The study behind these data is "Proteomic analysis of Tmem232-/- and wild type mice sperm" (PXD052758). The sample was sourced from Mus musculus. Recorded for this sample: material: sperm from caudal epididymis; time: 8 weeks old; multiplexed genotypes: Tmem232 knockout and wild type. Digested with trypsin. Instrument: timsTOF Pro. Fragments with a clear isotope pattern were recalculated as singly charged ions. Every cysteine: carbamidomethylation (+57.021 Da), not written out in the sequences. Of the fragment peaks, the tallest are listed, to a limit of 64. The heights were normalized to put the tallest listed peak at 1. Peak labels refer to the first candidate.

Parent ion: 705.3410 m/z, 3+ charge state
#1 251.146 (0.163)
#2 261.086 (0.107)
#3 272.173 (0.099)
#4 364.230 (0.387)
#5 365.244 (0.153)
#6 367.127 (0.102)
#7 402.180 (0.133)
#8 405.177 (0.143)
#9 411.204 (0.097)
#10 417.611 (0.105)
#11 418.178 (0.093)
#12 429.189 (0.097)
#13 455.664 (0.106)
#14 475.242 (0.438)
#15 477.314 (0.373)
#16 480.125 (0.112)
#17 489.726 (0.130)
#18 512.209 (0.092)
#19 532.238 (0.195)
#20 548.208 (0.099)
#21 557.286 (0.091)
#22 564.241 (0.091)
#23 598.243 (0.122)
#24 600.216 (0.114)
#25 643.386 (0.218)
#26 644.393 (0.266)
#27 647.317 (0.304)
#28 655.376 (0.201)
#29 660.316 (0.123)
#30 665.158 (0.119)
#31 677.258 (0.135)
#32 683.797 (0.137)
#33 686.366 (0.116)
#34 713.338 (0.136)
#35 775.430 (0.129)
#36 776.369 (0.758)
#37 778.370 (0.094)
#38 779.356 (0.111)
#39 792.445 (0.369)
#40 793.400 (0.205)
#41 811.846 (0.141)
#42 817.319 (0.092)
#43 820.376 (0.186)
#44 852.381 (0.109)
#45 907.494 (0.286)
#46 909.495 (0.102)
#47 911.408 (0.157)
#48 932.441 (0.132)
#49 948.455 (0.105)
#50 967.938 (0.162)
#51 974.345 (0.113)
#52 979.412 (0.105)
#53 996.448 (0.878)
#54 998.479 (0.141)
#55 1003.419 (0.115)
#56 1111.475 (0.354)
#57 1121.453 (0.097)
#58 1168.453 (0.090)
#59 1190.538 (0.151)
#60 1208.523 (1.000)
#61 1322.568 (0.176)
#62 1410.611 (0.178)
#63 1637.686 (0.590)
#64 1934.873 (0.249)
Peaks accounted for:
| m/z | ion |
|---|---|
| 475.24 | y3 |
| 647.32 | y5 |
| 776.37 | y6 |
| 996.45 | y8 |
| 1111.48 | y9 |
| 1208.52 | y10 |
| 1322.57 | y11 |
| 1637.69 | y14 |
| 932.44 | y16++ |
| 251.15 | b2 |
| 364.23 | b3 |
| 477.31 | b4 |
| 792.45 | b7 |
| 820.38 | b15++ |
| 979.41 | y8-NH3 |
| 489.73 | y8-H2O++ |
| 1190.54 | y10-H2O |
| 643.39 | b6-H2O |
Ranking:
#1 IHLLPSMNPDGYETAYHR - 99%
Modifications: none | Calculated mass: 2113.0051 Da | Intensity explained: 53% | Bonds covered: 10 of 17 | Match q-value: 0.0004 | Protein match: Probable carboxypeptidase X1 (Cpxm1, Q9Z100) | Location: 386-403 | Protein's organism: Mus musculus | Precursor neutral mass: 2113.001 Da | Residues whose order the peaks leave open: I1-H2, P5-M7, G11-Y12, T14-A15, Y16-R18